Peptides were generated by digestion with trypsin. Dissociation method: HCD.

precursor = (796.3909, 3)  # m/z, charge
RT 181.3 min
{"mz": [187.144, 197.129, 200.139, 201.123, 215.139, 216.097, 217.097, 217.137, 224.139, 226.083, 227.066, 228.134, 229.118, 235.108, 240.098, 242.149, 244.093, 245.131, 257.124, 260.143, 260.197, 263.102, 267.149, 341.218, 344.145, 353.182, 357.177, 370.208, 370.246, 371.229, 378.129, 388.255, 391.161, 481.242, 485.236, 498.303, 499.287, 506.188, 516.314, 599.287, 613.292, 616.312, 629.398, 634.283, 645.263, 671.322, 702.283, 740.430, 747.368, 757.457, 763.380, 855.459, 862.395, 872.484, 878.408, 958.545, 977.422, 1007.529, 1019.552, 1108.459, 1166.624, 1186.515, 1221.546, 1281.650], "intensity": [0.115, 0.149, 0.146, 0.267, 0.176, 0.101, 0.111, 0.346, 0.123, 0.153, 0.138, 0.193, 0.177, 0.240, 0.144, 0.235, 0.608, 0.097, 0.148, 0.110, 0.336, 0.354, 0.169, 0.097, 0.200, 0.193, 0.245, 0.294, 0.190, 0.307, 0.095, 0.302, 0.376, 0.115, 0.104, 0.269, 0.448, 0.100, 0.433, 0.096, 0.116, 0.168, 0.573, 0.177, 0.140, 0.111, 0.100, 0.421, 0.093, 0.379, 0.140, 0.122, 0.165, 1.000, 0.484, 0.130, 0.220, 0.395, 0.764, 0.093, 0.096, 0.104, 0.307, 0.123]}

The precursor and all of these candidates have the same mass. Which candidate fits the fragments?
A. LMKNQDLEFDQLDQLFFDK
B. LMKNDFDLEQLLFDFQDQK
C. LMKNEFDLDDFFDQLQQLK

It is C, LMKNEFDLDDFFDQLQQLK. Ion types: b and y; matched: 1 for A, 2 for B and 14 for C.

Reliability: confident
Peak annotations: int(DL-CO) 201.123; int(NE-CO) 216.097; a2 217.137; int(NE-H2O) 226.083; int(DL) 229.118; int(FD-CO) 235.108; int(QL) 242.149; int(NE) 244.093; b2 245.131; int(QQ) 257.124; int(MK) 260.143; y2 260.197; int(FD) 263.102; int(DLD) 344.145; int(DQL) 357.177; int(QLQ) 370.208; y3-H2O 370.246; y3-NH3 371.229; int(DDF) 378.129; y3 388.255; int(NEF) 391.161; int(DQLQ) 485.236; y4-H2O 498.303; y4-NH3 499.287; int(NEFD) 506.188; y4 516.314; b5-NH3 599.287; b5 616.312; y5 629.398; y6-NH3 740.430; y6 757.457; b6 763.380; y7-NH3 855.459; y7 872.484; b7 878.408; y8 1019.552; y9 1166.624; b10 1221.546; y10 1281.650